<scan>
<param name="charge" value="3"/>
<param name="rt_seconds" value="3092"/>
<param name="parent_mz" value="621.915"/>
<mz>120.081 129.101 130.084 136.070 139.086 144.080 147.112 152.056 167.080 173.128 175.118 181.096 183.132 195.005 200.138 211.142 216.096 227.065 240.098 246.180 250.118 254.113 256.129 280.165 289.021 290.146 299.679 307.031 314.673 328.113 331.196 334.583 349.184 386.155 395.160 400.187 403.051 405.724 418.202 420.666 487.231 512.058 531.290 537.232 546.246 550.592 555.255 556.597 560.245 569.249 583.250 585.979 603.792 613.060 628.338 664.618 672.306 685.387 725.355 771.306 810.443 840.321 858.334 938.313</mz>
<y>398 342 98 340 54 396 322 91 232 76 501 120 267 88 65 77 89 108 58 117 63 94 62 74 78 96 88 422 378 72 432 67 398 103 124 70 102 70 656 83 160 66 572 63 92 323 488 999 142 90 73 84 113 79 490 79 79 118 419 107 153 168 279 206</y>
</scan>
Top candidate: (pyro)-QPS(ph)PSHDGSLS(ph)PLQDR (75%) / (pyro)-QPSPS(ph)HDGSLS(ph)PLQDR (20%)
Protein: Protein phosphatase 1 regulatory subunit 14A (PPP1R14A, Q96A00)
Labelled peaks (best match):
m/z 175.118: y1
m/z 181.096: a2
m/z 290.146: y2
m/z 314.673: y5^2+
m/z 349.184: y6-98^2+
m/z 386.155: b8-98^2+
m/z 400.187: y3-18
m/z 405.724: y7-98^2+
m/z 418.202: y3
m/z 531.290: y4
m/z 603.792: y11-98^2+
m/z 628.338: y5
m/z 771.306: b8-98
m/z 810.443: y7-98
m/z 858.334: b9-98
m/z 938.313: b9-18

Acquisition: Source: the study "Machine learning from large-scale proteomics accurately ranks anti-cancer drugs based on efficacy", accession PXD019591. Material from Homo sapiens was analysed. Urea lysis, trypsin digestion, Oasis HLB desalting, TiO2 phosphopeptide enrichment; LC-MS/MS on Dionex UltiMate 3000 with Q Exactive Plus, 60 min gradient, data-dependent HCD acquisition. Recorded for this sample: material: cancer cell line. Proteolysis: trypsin. Acquisition instrument: Q Exactive Plus.